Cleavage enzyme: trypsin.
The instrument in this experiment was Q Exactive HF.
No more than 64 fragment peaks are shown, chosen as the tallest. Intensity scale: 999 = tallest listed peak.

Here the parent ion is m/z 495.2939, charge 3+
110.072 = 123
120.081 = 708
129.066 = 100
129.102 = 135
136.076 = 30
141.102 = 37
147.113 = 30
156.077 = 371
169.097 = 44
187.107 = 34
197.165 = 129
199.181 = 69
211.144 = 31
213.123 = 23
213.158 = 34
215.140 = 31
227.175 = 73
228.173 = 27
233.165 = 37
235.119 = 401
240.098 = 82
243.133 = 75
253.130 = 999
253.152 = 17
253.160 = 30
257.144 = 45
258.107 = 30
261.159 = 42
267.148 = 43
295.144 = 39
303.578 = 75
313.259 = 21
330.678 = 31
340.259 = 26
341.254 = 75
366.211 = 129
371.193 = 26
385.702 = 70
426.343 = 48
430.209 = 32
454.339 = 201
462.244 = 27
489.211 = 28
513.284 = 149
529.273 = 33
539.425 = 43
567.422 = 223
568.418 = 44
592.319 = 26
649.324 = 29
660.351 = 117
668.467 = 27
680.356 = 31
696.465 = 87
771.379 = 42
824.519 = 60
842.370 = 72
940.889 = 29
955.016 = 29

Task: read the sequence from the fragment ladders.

Neutral precursor mass: 1482.860 Da, from m/z 495.2939 at charge 3+.

Reading the y ions from the C-terminus, with water plus a proton (19.018) as the start:
y1 156.077: +137.059 = H
y2 253.130: +97.053 = P
y3 366.211: +113.081 = L/I
y4 513.284: +147.073 = F
y5 660.351: +147.067 = F
What is left from the last y ion to MH+: 823.52 = an open gap

b series, read from the N-terminus, starting from a proton (1.007):
b2 228.173: +227.166 = perhaps K + V (order unknown)
b3 341.254: +113.081 = L/I
b4 454.339: +113.085 = L/I
b5 567.422: +113.083 = L/I
b6 696.465: +129.043 = E
b7 824.519: +128.054 = Q

What the steps support is <gap 227.166>LLLEQFFLPH; they leave the rest open. L = Leu or Ile.

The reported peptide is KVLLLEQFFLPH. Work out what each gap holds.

- KV: calculated 227.163, observed 227.166
Total: 1482.860 Da calculated, 1482.860 Da from the precursor.

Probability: 99%
Peak assignments: 253.130 y2 | 120.081 imm F | 235.119 y2-H2O | 156.077 y1 | 567.422 b5 | 454.339 b4 | 513.284 y4 | 366.211 y3 | 110.072 imm H | 660.351 y5 | 696.465 b6 | 240.098 EQ-H2O internal | 243.133 LE internal | 341.254 b3 | 227.175 LL internal | 199.181 LL-CO internal | 824.519 b7 | 426.343 a4 | 257.144 y4++ | 267.148 FF-CO internal | 539.425 a5 | 261.159 FL internal | 771.379 y6-NH3 | 295.144 FF internal | 233.165 FL-CO internal | 213.158 VL internal | 330.678 y5++ | 211.144 b2-NH3 | 215.140 LE-CO internal | 258.107 EQ internal | 668.467 a6 | 228.173 b2 | 340.259 LLL internal | 371.193 LEQ internal | 313.259 a3